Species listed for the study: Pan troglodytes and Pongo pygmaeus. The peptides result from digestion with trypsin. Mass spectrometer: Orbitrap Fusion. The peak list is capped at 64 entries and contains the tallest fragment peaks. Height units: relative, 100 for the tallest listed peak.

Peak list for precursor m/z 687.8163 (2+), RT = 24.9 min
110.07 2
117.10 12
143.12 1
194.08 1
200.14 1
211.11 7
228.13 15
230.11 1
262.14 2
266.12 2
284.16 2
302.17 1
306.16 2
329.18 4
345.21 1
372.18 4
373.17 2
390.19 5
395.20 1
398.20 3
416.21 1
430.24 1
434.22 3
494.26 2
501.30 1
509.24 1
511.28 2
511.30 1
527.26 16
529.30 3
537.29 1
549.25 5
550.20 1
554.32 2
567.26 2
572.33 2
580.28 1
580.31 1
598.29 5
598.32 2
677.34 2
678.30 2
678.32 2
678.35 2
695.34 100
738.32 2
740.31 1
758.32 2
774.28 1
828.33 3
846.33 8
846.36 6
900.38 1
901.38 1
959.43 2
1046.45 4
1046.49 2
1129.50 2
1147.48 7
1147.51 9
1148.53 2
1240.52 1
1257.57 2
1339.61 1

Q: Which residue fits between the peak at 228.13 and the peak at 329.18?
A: They sit 101.05 apart, and that matches threonine (T) (residue mass 101.05).

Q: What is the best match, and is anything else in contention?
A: VQTSLC(triox)PAHQDK
Reliability: 0.90

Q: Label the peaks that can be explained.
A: 262.14 = y_2, 390.19 = y_3, 527.26 = y_4, 598.29 = y_5, 695.34 = y_6, 846.33 = y_7, 959.43 = y_8, 1046.45 = y_9, 1147.51 = y_10, 228.13 = b_2, 329.18 = b_3, 416.21 = b_4, 529.30 = b_5, 372.18 = y_3-H2O, 373.17 = y_3-NH3, 509.24 = y_4-H2O, 580.28 = y_5-H2O, 677.34 = y_6-H2O, 678.32 = y_6-NH3, 828.33 = y_7-H2O, 1129.50 = y_10-H2O, 211.11 = b_2-NH3, 398.20 = b_4-H2O, 511.28 = b_5-H2O, 200.14 = a_2, 501.30 = a_5, 230.11 = internal-QT, 266.12 = internal-HQ, 302.17 = internal-TSL, 306.16 = internal-PAH, 434.22 = internal-PAHQ, 110.07 = immonium H

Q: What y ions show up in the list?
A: y2, y3, y4, y5, y6, y7, y8, y9 and y10.

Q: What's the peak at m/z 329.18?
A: m/z 329.18 is identified as b_3, representing the first 3 residues (VQT), charge 1+.

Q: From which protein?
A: Semenogelin I isoform a preproprotein (SEMG1, A4K2P2, Pan troglodytes), residues 234 to 245; number of other genes with the same peptide: 1.

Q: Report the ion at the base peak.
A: m/z 695.34 is labelled y_6, which refers to the last 6 residues (PAHQDK), charge 1+.